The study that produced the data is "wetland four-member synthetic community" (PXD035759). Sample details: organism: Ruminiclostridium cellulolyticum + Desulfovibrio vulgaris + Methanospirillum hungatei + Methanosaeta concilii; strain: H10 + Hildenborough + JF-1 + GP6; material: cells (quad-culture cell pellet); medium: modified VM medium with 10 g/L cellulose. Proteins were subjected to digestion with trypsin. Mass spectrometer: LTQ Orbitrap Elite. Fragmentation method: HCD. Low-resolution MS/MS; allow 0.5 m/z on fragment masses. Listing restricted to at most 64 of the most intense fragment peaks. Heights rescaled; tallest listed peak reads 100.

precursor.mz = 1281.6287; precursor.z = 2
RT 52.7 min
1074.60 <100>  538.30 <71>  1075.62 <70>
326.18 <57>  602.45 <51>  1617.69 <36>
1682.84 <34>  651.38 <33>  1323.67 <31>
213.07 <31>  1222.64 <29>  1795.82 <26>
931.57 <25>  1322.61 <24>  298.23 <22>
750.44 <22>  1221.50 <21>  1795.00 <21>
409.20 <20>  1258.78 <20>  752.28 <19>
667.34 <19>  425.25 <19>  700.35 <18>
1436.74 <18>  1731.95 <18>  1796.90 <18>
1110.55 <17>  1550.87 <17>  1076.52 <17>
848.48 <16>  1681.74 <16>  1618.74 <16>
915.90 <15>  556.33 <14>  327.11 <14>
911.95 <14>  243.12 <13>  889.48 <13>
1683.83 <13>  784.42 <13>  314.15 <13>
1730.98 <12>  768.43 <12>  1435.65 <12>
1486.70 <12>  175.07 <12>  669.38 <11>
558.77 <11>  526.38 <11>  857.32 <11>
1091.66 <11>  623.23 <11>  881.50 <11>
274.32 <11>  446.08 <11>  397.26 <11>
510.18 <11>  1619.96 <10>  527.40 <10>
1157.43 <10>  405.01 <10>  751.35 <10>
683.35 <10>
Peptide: ELTPDLVIMDITM(ox)PEMDGVTAVR
Match confidence: 0.99
Mods: oxidation on M13
Elemental formula: C109H184N26O38S3
Calculated mass: 2561.2427 Da
Source protein: Stage 0 sporulation protein A homolog (Ccel_2037, B8I3P0)
Residues: 45-67
Species: Ruminiclostridium cellulolyticum
Measured neutral mass: 2561.243 Da
Order not shown by the fragments: E1-L2, T3-D5, P14-E15, M16-D17, G18-A21
Matched peaks: 175.07 -> y1, 274.32 -> y2, 602.45 -> y6, 848.48 -> y8, 1074.60 -> y10, 1221.50 -> y11, 1322.61 -> y12, 1435.65 -> y13, 1550.87 -> y14, 1681.74 -> y15, 1795.00 -> y16, 243.12 -> b2, 556.33 -> b5, 669.38 -> b6, 768.43 -> b7, 881.50 -> b8, 700.35 -> y7-NH3, 326.18 -> b3-H2O, 538.30 -> b5-H2O, 651.38 -> b6-H2O, 750.44 -> b7-H2O, 1222.64 -> b11-H2O, 1323.67 -> b12-H2O, 751.35 -> b7-H2O isotope, 1075.62 -> y10 isotope, 1795.82 -> y16 isotope